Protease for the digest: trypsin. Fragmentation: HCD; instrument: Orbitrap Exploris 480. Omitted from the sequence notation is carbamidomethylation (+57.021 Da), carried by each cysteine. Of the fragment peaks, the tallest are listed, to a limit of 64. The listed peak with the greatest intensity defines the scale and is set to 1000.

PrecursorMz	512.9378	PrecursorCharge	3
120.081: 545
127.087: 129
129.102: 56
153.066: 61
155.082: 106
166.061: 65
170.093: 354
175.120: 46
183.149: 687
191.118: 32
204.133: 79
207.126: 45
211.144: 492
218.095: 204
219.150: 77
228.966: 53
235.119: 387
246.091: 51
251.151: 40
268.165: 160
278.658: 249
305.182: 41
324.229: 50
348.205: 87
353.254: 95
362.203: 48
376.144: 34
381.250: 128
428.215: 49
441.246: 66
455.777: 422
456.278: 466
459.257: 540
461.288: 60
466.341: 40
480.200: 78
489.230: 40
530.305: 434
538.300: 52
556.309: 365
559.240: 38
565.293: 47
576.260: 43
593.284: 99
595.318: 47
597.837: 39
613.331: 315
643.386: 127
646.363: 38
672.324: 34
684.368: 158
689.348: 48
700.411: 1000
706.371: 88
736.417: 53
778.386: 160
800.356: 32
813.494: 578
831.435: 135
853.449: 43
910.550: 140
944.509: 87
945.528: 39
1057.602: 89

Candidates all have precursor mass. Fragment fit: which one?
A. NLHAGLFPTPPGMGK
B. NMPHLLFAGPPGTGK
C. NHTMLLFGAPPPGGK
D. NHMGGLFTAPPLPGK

B - NMPHLLFAGPPGTGK. Matched b and y ions: 1 for A, 18 for B, 1 for C and 1 for D.

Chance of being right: 99%
Ion assignments:
120.081,immonium F
129.102,y1-H2O
204.133,y2
218.095,a2
246.091,b2
278.658,y6++
305.182,y3
348.205,PHL internal
362.203,y4
441.246,y5-H2O
459.257,y5
461.288,PHLL internal
480.200,b4
538.300,y6-H2O
556.309,y6
565.293,a5
576.260,b5-NH3
593.284,b5
595.318,y7-H2O
597.837,y12++
613.331,y7
646.363,y13++
684.368,y8
689.348,b6-NH3
706.371,b6
831.435,y9
853.449,b7
944.509,y10
1057.602,y11
Likely co-fragmented peptide: LPLGIAQVGR, charge 2, m/z 512.32; its peaks: y1 175.120, b2 211.144, b3 324.229, b4 381.250, y5 530.305, y6 643.386, y7 700.411, y8 813.494, y9 910.550